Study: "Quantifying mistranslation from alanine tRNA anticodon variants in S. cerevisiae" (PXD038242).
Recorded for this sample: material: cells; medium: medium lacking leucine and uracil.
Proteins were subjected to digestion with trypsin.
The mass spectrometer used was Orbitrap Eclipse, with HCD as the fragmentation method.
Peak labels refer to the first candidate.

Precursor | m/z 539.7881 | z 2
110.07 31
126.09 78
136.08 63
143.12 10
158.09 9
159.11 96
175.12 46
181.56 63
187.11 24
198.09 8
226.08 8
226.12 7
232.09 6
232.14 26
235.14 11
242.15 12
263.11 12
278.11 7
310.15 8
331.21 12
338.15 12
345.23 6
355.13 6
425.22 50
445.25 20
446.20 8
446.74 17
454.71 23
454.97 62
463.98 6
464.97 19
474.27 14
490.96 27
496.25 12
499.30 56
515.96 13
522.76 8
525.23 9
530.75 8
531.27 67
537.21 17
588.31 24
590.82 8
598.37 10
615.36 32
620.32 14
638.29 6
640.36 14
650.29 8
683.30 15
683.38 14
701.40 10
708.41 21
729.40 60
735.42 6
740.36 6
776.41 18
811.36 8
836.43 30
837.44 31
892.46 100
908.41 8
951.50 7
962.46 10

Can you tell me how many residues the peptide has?
It has 9 residues.

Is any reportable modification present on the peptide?
Yes, it is modified: acetylation on K5.

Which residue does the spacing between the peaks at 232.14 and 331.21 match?
The gap comes to 99.07. The residue that fits is valine (V), residue mass 99.07.

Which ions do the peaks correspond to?
175.12 (y1) | 232.14 (y2) | 331.21 (y3) | 445.25 (y4) | 615.36 (y5) | 729.40 (y6) | 892.46 (y7) | 446.74 (y7 2+) | 187.11 (b2) | 158.09 (y1-NH3) | 159.11 (a2) | 531.27 (precursor-NH3 2+) | 126.09 (immonium K(ac)-NH3) | 136.08 (immonium Y) | 143.12 (immonium K(ac))

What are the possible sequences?
* SVYNK[Acetyl]NVGR (99%)

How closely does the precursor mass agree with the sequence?
theoretical_mz=539.7856; error=+4.6 ppm.

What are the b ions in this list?
b2.

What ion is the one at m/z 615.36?
That peak, m/z 615.36, is y5: the last 5 residues (KNVGR), charge 1+.